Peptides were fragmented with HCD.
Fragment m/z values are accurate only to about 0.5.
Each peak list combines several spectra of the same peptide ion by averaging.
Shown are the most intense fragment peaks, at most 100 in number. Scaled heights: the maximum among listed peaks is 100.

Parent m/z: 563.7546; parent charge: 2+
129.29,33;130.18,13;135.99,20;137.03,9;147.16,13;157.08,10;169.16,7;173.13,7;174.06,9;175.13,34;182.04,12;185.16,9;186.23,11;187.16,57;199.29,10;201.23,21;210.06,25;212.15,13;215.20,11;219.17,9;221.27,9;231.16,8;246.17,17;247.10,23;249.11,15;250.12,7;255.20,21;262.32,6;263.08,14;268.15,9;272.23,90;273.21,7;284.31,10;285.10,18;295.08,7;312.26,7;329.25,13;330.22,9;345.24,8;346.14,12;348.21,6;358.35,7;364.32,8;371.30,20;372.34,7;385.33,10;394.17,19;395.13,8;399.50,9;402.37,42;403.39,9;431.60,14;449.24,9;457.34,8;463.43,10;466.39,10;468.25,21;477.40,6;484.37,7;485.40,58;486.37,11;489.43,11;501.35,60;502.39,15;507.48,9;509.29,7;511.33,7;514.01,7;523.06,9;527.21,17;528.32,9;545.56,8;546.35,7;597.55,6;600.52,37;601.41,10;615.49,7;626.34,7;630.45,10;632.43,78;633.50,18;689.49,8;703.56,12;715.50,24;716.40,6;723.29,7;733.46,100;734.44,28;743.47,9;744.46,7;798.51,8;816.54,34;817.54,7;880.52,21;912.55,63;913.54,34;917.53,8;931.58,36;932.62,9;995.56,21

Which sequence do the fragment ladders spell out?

The precursor at m/z 563.7546 with charge 2+ has a neutral mass of 1125.495 Da.

y ions in order from the C-terminus, measured from water plus a proton (19.018):
y1 175.13: +156.11 = R
y2 272.23: +97.10 = P
y3 371.30: +99.07 = V
y4 485.40: +114.10 = N
y5 632.43: +147.03 = F
y6 733.46: +101.03 = T
y7 880.52: +147.06 = maybe F, or M(+15.99)
y8 995.56: +115.04 = D
Gap between the last y ion and the whole peptide (MH+): 130.94 = M

b ions in order from the N-terminus, measured from a proton (1.007):
b2 247.10: +246.09 = maybe D + M, or F + V, or M(+15.99) + V; order not shown
b3 394.17: +147.07 = maybe F, or M(+15.99)

Reading, N- to C-terminus: MD(147.07 Da)TFNVPR (unresolved stretches are given as masses).

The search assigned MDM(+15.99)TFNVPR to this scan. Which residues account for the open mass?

147.07 Da is M(+15.99), whose residues add up to 147.035.
Calculated mass 1125.495 Da; observed 1125.495 Da.

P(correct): 0.85
Lower-ranked matches: M(+15.99)DMTFNVPR	0.15
Peak identities (top candidate):
- y1, 175.13
- a2, 219.17
- b2, 247.10
- y2-NH3, 255.20
- y2, 272.23
- y3, 371.30
- y3 isotope, 372.34
- b3, 394.17
- y4, 485.40
- y4 isotope, 486.37
- y5, 632.43
- y5 isotope, 633.50
- y6, 733.46
- y6 isotope, 734.44
- y7, 880.52
- y8, 995.56